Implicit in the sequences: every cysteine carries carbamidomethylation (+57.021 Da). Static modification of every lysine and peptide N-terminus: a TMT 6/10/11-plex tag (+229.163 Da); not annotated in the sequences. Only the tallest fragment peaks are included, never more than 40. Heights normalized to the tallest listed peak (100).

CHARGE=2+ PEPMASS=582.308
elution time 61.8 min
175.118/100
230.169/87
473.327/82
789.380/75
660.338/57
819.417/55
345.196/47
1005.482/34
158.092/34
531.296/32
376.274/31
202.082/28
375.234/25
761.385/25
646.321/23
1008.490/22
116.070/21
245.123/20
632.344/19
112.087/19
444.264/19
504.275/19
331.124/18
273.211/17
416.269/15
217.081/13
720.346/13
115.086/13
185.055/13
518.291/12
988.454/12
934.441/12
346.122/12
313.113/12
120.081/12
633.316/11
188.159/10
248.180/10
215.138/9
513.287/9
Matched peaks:
  175.118 y1 +R
  375.234 y3 +LS
  504.275 y4 +E
  633.316 y5 +E
  720.346 y6 +S
  819.417 y7 +V
  345.196 b1 +D
  444.264 b2 +V
  531.296 b3 +S
  660.338 b4 +E
  789.380 b5 +E
  158.092 y1-NH3
  245.123 y2-NH3
  513.287 b3-H2O
  416.269 a2
  632.344 a4
  761.385 a5
  217.081 internal SE
  346.122 internal SEE
  112.087 imm R-NH3
  230.169 cleaved tag
Candidate sequences:
- DVSEELSR | near certain
PTMs: only the fixed ones
Elemental formula: C45[13C]4H83N12[15N]O19
Calculated monoisotopic mass: 1162.6033 Da
Bonds covered: 6 of 7
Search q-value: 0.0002
Source protein: Alpha-taxilin (TXLNA, P40222)

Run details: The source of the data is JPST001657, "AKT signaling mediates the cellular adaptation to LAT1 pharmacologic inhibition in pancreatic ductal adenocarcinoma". The sample derives from Homo sapiens. Sample conditions: strain: MIA PaCa-2; material: cells. Proteins were subjected to digestion with trypsin. For these measurements the instrument was Q Exactive.